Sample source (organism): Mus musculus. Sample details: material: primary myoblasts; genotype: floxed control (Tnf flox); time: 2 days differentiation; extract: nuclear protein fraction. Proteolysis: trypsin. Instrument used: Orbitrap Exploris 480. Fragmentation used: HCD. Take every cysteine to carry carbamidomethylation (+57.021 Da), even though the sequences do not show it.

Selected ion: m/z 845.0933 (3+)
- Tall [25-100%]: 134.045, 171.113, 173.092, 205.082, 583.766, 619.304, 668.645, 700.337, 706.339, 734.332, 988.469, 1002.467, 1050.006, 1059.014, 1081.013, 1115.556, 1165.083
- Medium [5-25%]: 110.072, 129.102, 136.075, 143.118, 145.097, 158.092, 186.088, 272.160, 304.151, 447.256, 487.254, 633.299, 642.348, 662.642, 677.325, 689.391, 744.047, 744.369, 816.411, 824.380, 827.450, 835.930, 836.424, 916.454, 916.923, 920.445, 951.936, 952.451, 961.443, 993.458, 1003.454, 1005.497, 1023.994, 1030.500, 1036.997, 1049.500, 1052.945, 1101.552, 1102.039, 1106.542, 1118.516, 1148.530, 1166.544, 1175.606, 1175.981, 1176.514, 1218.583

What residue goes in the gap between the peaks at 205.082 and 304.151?
The residue mass of valine (V) is 99.068, which matches the gap of 99.069.

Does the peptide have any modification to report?
None to report.

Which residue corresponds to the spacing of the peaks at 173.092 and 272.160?
Gap: 99.068 | Match: valine (V) | Residue mass: 99.068

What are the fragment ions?
- y1 +D, 134.045
- y2 +A, 205.082
- y3 +V, 304.151
- b2 +TA, 173.092
- b3 +V, 272.160
- b10++, 583.766
- b11++ +V, 633.299
- b13++ +SD, 734.332
- b17++, 951.936
- b18++ +T, 1002.467
- b19++ +L, 1059.014
- b20++ +I, 1115.556
- b21++ +V, 1165.083
- b18-H2O++, 993.458
- b19-H2O++, 1050.006
- b20-H2O++, 1106.542
- a2, 145.097
- internal AV-CO, 143.118
- internal GQ-CO, 158.092
- internal AV, 171.113
- internal GQ, 186.088
- H immonium, 110.072
- Y immonium, 136.075

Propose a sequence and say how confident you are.
TAVIDHHNYDVSDLGQHTLIVAD
Confidence: very likely
Next best: n/a

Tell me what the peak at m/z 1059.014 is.
Peak at m/z 1059.014, assigned b19++: the first 19 residues (TAVIDHHNYDVSDLGQHTL), charge 2+.

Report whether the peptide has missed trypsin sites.
No missed cleavages.